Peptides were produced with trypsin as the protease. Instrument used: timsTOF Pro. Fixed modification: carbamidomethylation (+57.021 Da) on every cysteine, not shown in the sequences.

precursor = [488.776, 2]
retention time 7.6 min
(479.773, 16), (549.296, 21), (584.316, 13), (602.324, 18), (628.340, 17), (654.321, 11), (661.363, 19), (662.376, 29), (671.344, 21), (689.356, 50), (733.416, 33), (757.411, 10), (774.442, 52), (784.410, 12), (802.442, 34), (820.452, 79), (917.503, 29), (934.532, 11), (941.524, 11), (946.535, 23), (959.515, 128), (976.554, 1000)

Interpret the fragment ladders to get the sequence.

The neutral mass of the precursor (m/z 488.776, 2+) is 975.537 Da.

y ions: C-terminus first, starting mass water plus a proton (19.018):
y ion 549.296: +530.278 = residues not identified by this step
y ion 662.376: +113.080 = L/I
y ion 733.416: +71.040 = A
y ion 820.452: +87.036 = S
The gap from the last y ion to the whole peptide (MH+) is 156.09, which corresponds to R

Reading from the N-terminal end, the b series starts at a proton (1.007):
b ion 602.324: +601.317 = residues not identified by this step
b ion 689.356: +87.032 = S
b ion 802.442: +113.086 = L/I
Last b ion to MH+ minus water: 156.09 = R

From b 602.324, y 549.296 and the neutral mass: 174.07 = maybe S + S

What the steps support is RSAL[gap 174.07]SLR; they leave the rest open. Any L could be I.

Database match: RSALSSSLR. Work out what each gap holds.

The gap of 174.07 is SS, calculated 174.064.
Peptide mass: 975.546 Da (calculated).

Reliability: 0.90
Peak annotations:
m/z 479.773: precursor-H2O²⁺
m/z 549.296: y5
m/z 584.316: b6-H2O
m/z 602.324: b6
m/z 661.363: a7
m/z 662.376: y6
m/z 671.344: b7-H2O
m/z 689.356: b7
m/z 733.416: y7
m/z 774.442: a8
m/z 802.442: b8
m/z 820.452: y8
m/z 976.554: precursor